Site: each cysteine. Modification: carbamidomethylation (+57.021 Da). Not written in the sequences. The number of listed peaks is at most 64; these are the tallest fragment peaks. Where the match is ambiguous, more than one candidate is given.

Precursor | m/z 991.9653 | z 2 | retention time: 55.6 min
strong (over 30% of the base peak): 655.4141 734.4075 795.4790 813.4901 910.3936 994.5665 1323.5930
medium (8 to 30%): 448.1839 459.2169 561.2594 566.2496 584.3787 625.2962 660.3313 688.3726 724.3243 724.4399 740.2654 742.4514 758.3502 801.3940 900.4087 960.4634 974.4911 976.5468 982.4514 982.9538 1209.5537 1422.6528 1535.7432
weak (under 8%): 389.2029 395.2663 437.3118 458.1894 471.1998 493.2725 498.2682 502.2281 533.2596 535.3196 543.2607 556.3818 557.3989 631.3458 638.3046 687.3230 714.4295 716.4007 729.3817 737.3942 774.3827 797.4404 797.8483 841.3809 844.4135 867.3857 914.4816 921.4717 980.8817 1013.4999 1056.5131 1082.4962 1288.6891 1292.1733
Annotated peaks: y4 at 566.2496; y6 +SA at 724.3243; y8 +GE at 910.3936; y10 +WL at 1209.5537; y11 +N at 1323.5930; y12 +V at 1422.6528; y13 +L at 1535.7432; b4 at 448.1839; b5 +L at 561.2594; b6 +V at 660.3313; b7 +N at 774.3827; b8 +W at 960.4634; b5-H2O at 543.2607; b9-NH3 at 1056.5131; prec-H2O++ at 982.9538
Peptide call: NGEFLVNWLGESAEDFR
Assignment confidence: 0.99
Formula: C89H127N23O29; Precursor error: -0.5 ppm; Share of listed intensity explained: 28%; Order not shown by the fragments: N1-F4, G10-E11, S12-A13, E14-R17

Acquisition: Source organism: Arabidopsis thaliana. Experimental condition: extract: IgG bead affinity purification, in-gel tryptic digest. Digestion protease: trypsin. Acquisition was done on maXis.